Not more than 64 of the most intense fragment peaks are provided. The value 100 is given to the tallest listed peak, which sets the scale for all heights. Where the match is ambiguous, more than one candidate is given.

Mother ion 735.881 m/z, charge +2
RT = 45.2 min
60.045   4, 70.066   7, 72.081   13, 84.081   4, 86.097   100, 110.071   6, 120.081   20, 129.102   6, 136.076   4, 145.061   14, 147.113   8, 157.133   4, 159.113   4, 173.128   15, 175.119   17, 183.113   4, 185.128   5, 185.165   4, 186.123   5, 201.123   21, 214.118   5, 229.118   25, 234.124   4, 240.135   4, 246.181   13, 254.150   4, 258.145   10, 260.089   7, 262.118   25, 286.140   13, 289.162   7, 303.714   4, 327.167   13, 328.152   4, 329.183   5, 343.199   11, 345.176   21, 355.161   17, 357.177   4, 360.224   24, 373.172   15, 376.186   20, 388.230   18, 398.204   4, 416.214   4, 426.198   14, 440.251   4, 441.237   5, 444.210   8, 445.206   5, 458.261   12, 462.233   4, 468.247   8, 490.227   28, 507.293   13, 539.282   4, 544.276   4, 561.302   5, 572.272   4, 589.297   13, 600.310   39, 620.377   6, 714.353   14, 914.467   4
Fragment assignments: y1 +R at 175.12, y2 +N at 289.16, y3 +V at 388.23, y5 +PD at 600.31, y6 +N at 714.35, y8 +SL at 914.47, b2 +LS at 201.12, b4 +N(+0.98)G at 373.17, b2-18 at 183.11, b4-18 at 355.16, b5-18 at 468.25, b6-18 at 539.28, a2 at 173.13, a4 at 345.18, int. IA-28 at 157.13, int. IA at 185.13, int. VN-28 at 186.12, int. VN at 214.12, int. SN(+0.98)G at 260.09, int. N(+0.98)GI at 286.14, int. GIAS at 329.18, int. N(+0.98)GIA at 357.18, int. NPDV at 426.20, S immonium at 60.05, P immonium at 70.07, V immonium at 72.08, L/I immonium at 86.10
Match: LSN(+0.98)GIASLNPDVNR, probability 95%
Modifications: deamidation on N3
Theoretical neutral mass: 1469.7474 Da
Share of listed intensity explained: 53%
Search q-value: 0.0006
Species: Fructobacillus tropaeoli
Residues the ladder does not order: L1-S2, N3-G4, I5-A6, S7-L8, P10-D11

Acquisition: The sample comes from Fructobacillus tropaeoli. Recorded for this sample: strain: CRL 2034; material: cell-free extract; medium: MRSf; time: 24 h growth; extract: size-exclusion chromatography selenium peak fraction, trypsin digest. Digestion protease: trypsin. Recorded with HCD fragmentation (instrument: Q Exactive HF).